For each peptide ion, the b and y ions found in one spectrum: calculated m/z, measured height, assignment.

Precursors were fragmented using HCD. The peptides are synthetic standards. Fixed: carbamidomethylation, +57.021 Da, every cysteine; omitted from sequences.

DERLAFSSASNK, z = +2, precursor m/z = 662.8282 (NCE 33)
(147.113,27) = y1
(245.077,3) = b2
(261.156,32) = y2
(348.188,26) = y3
(366.687,1) = b6^2
(401.178,9) = b3
(410.203,1) = b7^2
(419.225,7) = y4
(453.719,2) = b8^2
(489.238,3) = b9^2
(506.257,7) = y5
(514.262,4) = b4
(532.754,3) = b10^2
(540.793,12) = y10^2
(585.299,14) = b5
(593.289,9) = y6
(605.315,100) = y11^2
(732.367,18) = b6
(740.357,8) = y7
(811.394,6) = y8
(819.400,13) = b7
(906.432,20) = b8
(924.479,6) = y9
(977.469,32) = b9
(1064.501,37) = b10
(1178.544,20) = b11

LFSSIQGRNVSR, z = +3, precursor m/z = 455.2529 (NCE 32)
(175.119,6) = y1
(261.160,4) = b2
(344.696,1) = y6^2
(408.725,2) = y7^2
(465.267,3) = y8^2
(475.262,2) = y4
(508.783,11) = y9^2
(552.299,100) = y10^2
(595.320,2) = b11^2
(625.834,43) = y11^2

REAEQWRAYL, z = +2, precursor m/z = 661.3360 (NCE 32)
(132.102,12) = y1
(286.151,18) = b2
(295.165,28) = y2
(357.188,8) = b3
(400.688,7) = b6^2
(478.738,100) = b7^2
(486.231,54) = b4
(514.257,26) = b8^2
(522.303,11) = y4
(595.789,41) = b9^2
(614.289,79) = b5
(708.383,22) = y5
(800.369,35) = b6
(836.441,47) = y6
(965.484,21) = y7
(1036.521,64) = y8
(1165.564,67) = y9

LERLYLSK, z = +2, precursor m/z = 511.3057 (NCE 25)
(147.113,44) = y1
(234.145,71) = y2
(243.134,4) = b2
(347.229,13) = y3
(390.242,19) = y6^2
(394.737,2) = b6^2
(399.235,4) = b3
(438.253,3) = b7^2
(454.764,4) = y7^2
(510.292,3) = y4
(623.376,2) = y5
(675.382,31) = b5
(788.466,100) = b6
(875.499,90) = b7
(908.520,3) = y7

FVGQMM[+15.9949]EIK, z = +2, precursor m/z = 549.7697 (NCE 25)
(147.113,4) = y1
(247.144,30) = b2
(260.197,2) = y2
(304.166,2) = b3
(426.701,3) = y7^2
(432.224,2) = b4
(476.236,7) = y8^2
(536.275,3) = y4
(667.315,9) = y5
(795.374,4) = y6
(852.395,100) = y7
(951.464,6) = y8